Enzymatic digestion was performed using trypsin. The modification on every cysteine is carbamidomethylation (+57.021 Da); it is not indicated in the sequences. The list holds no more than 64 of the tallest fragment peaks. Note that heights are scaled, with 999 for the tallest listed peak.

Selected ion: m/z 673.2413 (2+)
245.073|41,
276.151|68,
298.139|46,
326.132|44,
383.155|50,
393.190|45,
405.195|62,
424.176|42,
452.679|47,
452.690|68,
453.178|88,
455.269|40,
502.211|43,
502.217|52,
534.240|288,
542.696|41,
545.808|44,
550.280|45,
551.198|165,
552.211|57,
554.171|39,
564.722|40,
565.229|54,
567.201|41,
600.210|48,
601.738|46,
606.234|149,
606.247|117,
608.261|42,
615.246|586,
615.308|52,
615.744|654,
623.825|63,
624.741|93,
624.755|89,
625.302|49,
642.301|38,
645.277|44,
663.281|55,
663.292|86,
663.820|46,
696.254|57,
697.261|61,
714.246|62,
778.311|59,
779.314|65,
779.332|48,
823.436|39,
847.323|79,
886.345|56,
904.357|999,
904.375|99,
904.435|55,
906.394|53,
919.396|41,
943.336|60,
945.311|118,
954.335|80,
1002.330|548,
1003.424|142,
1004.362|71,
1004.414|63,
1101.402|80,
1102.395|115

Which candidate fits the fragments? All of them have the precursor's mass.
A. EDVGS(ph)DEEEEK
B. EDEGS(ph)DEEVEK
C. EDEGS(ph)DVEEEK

Candidate A, EDVGS(ph)DEEEEK.

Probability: 99%
Interpreted peaks: b2 (245.073), y2 (276.151), b3-H2O (326.132), b4-H2O (383.155), y3 (405.195), y7-H3PO4++ (424.176), y8-H3PO4++ (452.679), y9-H3PO4++ (502.217), y4 (534.240), y9-NH3++ (542.696), y9++ (551.198), y10-NH3++ (600.210), y5-H2O (645.277), y5 (663.281), b7-H3PO4 (714.246), y6 (778.311), y7-H3PO4 (847.323), y8-H3PO4 (904.357), y7 (945.311), y8 (1002.330), y9-H3PO4 (1003.424), y9 (1101.402)